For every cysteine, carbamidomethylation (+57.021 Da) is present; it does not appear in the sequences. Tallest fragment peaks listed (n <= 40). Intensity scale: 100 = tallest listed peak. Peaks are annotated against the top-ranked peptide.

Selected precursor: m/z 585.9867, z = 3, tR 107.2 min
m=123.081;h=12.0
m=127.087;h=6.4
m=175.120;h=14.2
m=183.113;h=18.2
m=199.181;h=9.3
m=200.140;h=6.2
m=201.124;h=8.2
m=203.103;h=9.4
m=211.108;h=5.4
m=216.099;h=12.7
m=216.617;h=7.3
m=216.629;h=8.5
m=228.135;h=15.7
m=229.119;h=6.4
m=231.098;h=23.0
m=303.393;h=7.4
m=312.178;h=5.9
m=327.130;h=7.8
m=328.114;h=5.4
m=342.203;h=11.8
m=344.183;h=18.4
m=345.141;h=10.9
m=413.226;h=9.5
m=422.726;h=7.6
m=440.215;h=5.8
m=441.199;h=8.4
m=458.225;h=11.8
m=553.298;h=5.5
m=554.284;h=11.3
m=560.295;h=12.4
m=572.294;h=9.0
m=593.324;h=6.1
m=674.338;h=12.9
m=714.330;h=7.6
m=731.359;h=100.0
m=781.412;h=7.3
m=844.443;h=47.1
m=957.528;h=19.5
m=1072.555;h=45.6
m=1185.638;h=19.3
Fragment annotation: 175.120: y1+ +R, 312.178: y2+ +H, 413.226: y3+ +T, 560.295: y4+ +F, 674.338: y5+ +N, 731.359: y6+ +G, 844.443: y7+ +I, 422.726: y7++, 957.528: y8+ +I, 1072.555: y9+ +D, 1185.638: y10+ +I, 593.324: y10++, 228.135: b2+ +IN, 458.225: b4+ +TE, 714.330: y6-NH3+, 211.108: b2-NH3+, 440.215: b4-H2O+, 441.199: b4-NH3+, 553.298: b5-H2O+, 554.284: b5-NH3+, 781.412: b7-H2O+, 200.140: a2+, 201.124: int ID-CO, 203.103: int TE-CO, 216.099: int NT, 229.119: int ID, 231.098: int TE, 327.130: int NTE-H2O, 342.203: int LID, 344.183: int TEL, 345.141: int NTE
Candidates, best first:
1. INTELIDIIGNFTHR 0.99
Molecular formula: C78H126N22O24 | Mass error: +3.8 ppm | Share of listed intensity explained: 86% | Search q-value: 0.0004 | Organism: Methanococcus maripaludis | Precursor neutral mass: 1754.938 Da

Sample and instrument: The material is from Methanococcus maripaludis. Recorded for this sample: strain: JJ (DSM 2067); genome: CP026606; material: cells; medium: McSe medium. Digested with trypsin. Tandem mass spectra were obtained on Q Exactive by means of HCD fragmentation.